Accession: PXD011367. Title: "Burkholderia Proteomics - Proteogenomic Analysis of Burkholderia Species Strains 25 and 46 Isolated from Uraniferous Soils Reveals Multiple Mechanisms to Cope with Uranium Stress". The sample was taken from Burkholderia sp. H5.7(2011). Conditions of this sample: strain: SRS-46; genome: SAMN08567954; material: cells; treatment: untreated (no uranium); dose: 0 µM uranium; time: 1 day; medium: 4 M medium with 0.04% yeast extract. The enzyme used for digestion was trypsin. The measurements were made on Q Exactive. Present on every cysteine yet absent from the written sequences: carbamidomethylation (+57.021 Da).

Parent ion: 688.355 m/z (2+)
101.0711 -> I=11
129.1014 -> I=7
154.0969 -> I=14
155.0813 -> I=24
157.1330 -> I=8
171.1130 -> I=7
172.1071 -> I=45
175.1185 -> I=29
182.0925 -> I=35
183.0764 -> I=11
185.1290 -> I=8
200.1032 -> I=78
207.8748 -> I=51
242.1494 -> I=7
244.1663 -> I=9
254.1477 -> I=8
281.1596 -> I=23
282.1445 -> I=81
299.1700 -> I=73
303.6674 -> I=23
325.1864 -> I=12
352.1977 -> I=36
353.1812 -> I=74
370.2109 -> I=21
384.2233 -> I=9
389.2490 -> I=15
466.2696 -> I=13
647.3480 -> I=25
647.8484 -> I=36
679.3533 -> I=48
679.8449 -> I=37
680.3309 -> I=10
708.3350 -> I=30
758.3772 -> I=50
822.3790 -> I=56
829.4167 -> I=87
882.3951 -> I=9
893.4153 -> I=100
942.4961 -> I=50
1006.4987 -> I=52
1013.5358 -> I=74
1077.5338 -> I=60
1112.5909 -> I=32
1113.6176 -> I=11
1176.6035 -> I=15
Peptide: QAVALANGM(ox)DLTR
Match probability: 0.99
Bonds covered: 8 of 12; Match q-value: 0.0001
Peaks accounted for: 101.0711: a1; 157.1330: AL-28 internal; 171.1130: AV internal; 172.1071: a2; 175.1185: y1; 182.0925: b2-18; 183.0764: b2-17; 185.1290: AL internal; 200.1032: b2; 242.1494: AVA internal; 281.1596: b3-18; 282.1445: b3-17; 299.1700: b3; 352.1977: b4-18; 353.1812: b4-17; 370.2109: b4; 389.2490: y3; 466.2696: b5-17; 679.3533: prec-18(2+); 679.8449: prec-17(2+); 708.3350: y6; 758.3772: y7-64; 822.3790: y7; 829.4167: y8-64; 893.4153: y8; 942.4961: y9-64; 1006.4987: y9; 1013.5358: y10-64; 1077.5338: y10; 1176.6035: y11